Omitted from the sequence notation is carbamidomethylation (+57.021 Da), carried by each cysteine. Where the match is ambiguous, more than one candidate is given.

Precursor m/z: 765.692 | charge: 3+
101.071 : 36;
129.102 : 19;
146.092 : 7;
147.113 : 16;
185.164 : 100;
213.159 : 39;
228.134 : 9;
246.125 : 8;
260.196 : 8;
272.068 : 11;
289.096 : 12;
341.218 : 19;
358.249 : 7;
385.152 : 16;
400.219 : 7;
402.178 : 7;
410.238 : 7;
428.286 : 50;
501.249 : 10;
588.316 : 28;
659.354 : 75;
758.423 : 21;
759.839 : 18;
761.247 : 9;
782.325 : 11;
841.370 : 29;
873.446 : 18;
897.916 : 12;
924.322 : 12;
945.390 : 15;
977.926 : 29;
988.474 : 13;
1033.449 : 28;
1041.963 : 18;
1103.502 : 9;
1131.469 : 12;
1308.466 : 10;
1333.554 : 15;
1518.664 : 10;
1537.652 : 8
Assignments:
ion	m/z
imm(Q)	101.071
y1-H2O	129.102
y1	147.113
a2	185.164
b2	213.159
internal VQ	228.134
y2	260.196
internal QC	289.096
b3	341.218
internal QCI	402.178
y4	428.286
b4	501.249
y5	588.316
y6	659.354
y7	758.423
y14++	759.839
y15++	841.370
y8	873.446
y16++	897.916
y17++	977.926
y9	988.474
y18-NH3++	1033.449
y18++	1041.963
y10	1103.502
y12	1333.554
y14	1518.664
b13	1537.652
Possible sequences:
- LVQCIYGKDDDDDVACPALK (confident, 99%)
Elemental formula: C97H155N25O35S2 | Calculated mass: 2294.0559 Da | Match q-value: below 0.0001 | Measured neutral mass: 2294.054 Da | Order taken from the database: L1-V2, G7-K8, P17-A18

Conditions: Proteolysis: trypsin. Setup: Orbitrap Exploris 480, HCD.